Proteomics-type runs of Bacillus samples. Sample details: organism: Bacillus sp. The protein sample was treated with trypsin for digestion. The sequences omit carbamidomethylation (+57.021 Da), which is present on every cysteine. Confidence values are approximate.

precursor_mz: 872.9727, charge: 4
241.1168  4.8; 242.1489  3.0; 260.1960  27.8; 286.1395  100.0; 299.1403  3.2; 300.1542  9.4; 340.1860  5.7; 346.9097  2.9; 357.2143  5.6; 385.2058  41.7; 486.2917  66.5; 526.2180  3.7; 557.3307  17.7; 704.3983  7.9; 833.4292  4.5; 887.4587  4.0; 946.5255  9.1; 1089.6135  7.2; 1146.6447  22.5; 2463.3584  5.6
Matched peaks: 286.14: b3, 486.29: y4, 385.21: b4, 260.20: y2, 1146.64: y10, 557.33: y5, 300.15: internal-GIE, 946.53: y8, 704.40: y6, 1089.61: y20(2+), 340.19: internal-PEL, 357.21: a4, 242.15: internal-LAG
Peptide candidates: {"DVAVIGGGNSGIEAAIDLAGIVNHVTVLEFAPELK": 0.90}
Modifications: none; Chemical formula: C156H254N40O50; Calculated monoisotopic mass: 3487.8562 Da; Precursor error: +1.6 ppm; Share of listed intensity explained: 92%; Cleavages seen: 9 of 34; Measured neutral mass: 3487.862 Da; Order not shown by the fragments: D1-A3, I5-A15, I16-V25, T26-V27, L28-E29, P32-E33, L34-K35